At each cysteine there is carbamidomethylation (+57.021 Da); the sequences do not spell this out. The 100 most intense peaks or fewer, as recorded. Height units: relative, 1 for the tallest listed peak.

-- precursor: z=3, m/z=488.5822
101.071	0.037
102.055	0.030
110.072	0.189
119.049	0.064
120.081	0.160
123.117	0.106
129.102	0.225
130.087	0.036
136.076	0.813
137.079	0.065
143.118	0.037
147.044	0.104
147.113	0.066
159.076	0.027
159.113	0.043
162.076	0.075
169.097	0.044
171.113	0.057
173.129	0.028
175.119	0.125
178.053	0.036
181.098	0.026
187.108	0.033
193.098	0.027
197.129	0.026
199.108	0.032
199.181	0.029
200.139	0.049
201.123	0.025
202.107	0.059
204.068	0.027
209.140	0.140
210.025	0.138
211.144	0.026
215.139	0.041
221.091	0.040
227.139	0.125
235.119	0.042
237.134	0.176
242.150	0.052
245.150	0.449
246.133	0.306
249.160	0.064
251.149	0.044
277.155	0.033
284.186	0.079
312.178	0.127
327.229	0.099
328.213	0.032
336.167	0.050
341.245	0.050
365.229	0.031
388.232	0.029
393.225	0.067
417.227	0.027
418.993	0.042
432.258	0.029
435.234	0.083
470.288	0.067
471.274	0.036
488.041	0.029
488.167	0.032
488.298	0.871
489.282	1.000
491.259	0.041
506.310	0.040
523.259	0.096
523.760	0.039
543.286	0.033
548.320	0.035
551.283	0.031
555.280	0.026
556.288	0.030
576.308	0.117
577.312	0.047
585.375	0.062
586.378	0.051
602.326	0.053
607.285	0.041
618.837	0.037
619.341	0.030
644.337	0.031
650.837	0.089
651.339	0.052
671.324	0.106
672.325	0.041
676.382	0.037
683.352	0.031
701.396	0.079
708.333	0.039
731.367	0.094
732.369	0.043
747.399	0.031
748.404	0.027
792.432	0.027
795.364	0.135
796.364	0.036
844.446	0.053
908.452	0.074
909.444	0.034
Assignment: YGVVHLSTGDM[+15.9949]LR
Certainty: firm
Alternative assignments: n/a
Molecular formula: C63H102N18O20S
Theoretical neutral mass: 1462.7238 Da
Mass error: +0.6 ppm
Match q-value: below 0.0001
Species: Ectocarpus siliculosus
Residues whose order the peaks leave open: G9-D10, M11-L12
Assignments: y1+ +R (175.12), y3+ +M[+15.9949]L (435.23), y5+ +GD (607.29), y6+ +T (708.33), y7+ +S (795.36), y8+ +L (908.45), y9++ +H (523.26), y12++ +GVV (650.84), b2+ +YG (221.09), b5+ +VVH (556.29), y3-H2O+ (417.23), y5-CH4SO+ (543.29), y6-CH4SO+ (644.34), y7-CH4SO+ (731.37), y8-CH4SO+ (844.45), y9-CH4SO++ (491.26), y12-CH4SO++ (618.84), a2+ (193.10), precursor++ (732.37), int. GVVH (393.23), imm(H) (110.07), imm(Y) (136.08), imm(Y) isotope (137.08), y9++ isotope (523.76), y12-CH4SO++ isotope (619.34), y12++ isotope (651.34), y7+ isotope (796.36)
Another precursor seems to contribute: AGIPHTVPLSTVNR/3 at m/z 487.94, with b3+ (242.15), y3+ (388.23), y4+ (489.28), y5+ (576.31), b6+ (577.31), b7+ (676.38)

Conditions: Biological source: Ectocarpus siliculosus. Sample details: strain: Ec32; material: histones from isolated nuclei; extract: acid-extracted histones, SDS-PAGE gel band, protease digest. Protease: trypsin. Instrument: Q Exactive HF-X; fragmentation: HCD.